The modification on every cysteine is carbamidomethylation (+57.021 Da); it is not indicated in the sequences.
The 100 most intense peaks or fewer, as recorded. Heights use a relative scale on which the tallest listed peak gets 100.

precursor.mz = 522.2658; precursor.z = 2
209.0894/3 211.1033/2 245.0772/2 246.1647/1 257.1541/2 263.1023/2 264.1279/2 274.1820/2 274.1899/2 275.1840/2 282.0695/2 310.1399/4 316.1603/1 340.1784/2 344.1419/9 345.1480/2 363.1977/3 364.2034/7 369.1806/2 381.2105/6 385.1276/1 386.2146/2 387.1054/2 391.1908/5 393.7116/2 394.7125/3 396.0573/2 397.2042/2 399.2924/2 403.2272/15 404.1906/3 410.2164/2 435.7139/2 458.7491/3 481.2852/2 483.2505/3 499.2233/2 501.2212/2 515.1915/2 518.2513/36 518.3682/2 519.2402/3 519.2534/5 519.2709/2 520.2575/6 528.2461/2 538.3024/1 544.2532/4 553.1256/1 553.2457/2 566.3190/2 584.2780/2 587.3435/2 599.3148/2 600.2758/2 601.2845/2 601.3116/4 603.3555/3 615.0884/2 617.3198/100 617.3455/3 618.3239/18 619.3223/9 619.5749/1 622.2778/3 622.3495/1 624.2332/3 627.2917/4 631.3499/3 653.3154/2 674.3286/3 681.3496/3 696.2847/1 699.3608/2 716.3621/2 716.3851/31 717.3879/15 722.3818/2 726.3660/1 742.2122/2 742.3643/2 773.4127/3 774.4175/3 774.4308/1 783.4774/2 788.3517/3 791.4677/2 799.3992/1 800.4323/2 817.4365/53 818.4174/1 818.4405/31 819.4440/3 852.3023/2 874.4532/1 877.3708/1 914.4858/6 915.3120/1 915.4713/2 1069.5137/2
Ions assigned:
m/z 209.0894: b2-H2O
m/z 257.1541: y2-NH3
m/z 274.1899: y2
m/z 310.1399: b3-H2O
m/z 344.1419: internal VDE
m/z 345.1480: internal VDE isotope
m/z 403.2272: y3
m/z 501.2212: y4-NH3
m/z 518.2513: y4
m/z 519.2534: y4 isotope
m/z 599.3148: y5-H2O
m/z 617.3198: y5
m/z 618.3239: y5 isotope
m/z 619.3223: y5 2nd isotope
m/z 699.3608: y6-NH3
m/z 716.3851: y6
m/z 717.3879: y6 isotope
m/z 817.4365: y7
m/z 818.4405: y7 isotope
m/z 819.4440: y7 2nd isotope
m/z 914.4858: y8
Potential peptides:
  EPTVVDEVR (confidence 99%)
PTMs: none; Chemical formula: C44H74N12O17; Mass error: -11.9 ppm; Matched intensity: 66%; Bonds covered: 7 of 8; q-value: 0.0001; Termini: one end was not made by the enzyme; Order taken from the database: V8-R9

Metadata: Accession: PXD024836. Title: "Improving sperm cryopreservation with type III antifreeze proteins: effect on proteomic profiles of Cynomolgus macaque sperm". Sample details: organism: Macaca fascicularis; material: sperm. Digestion protease: trypsin. Analysis was carried out on timsTOF Pro.